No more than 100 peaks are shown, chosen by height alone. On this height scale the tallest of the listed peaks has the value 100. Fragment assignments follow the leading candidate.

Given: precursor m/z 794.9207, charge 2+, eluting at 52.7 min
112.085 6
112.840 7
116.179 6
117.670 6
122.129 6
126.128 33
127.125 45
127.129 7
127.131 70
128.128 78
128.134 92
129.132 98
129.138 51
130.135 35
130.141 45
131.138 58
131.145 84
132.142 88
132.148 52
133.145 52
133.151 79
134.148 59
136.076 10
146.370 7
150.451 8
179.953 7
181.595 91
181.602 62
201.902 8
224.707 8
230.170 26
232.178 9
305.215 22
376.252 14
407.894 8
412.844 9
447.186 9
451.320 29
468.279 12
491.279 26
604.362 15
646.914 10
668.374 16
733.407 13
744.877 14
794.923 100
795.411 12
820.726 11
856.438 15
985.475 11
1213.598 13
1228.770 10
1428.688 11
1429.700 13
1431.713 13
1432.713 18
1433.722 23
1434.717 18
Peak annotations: 451.320 y1; 668.374 y3; 856.438 y5; 985.475 y6; 1213.598 y8; 376.252 b1; 491.279 b2; 604.362 b3; 733.407 b4; 794.923 precursor++; 305.215 intact tag; 126.128 reporter ion; 127.125 reporter ion; 127.129 reporter ion; 127.131 reporter ion; 128.128 reporter ion; 128.134 reporter ion; 129.132 reporter ion; 129.138 reporter ion; 130.135 reporter ion; 130.141 reporter ion; 131.138 reporter ion; 131.145 reporter ion; 132.142 reporter ion; 132.148 reporter ion; 133.145 reporter ion; 133.151 reporter ion; 134.148 reporter ion
Interpretation: (tmtpro)-ADLEGMC(cam)GK(tmtpro)
P(correct): 0.99
PTMs: a TMTpro tag on the N-terminus, carbamidomethylation on C7 and a TMTpro tag on K9 | Molecular formula: C54[13C]14H115N13[15N]4O21S2 | Monoisotopic mass: 1587.8246 Da | Error: +1.4 ppm | Matched intensity: 74% | Cleavages seen: 6 of 8 | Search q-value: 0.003 | Precursor neutral mass: 1587.827 Da | Order not fixed by the main ion series: G5-M6, C7-G8

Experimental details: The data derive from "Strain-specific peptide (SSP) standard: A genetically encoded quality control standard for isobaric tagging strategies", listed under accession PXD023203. Material from Mus musculus was analysed. Sample details: material: liver; mixed channels: liver from 8 mouse strains (129S1/SvImJ, A/J, C57BL/6J, CAST/EiJ, NOD/ShiLtJ, NZO/HlLtJ, PWK/PhJ, WSB/EiJ). Proteins were cut into peptides with trypsin. These are HCD spectra acquired on Orbitrap Eclipse.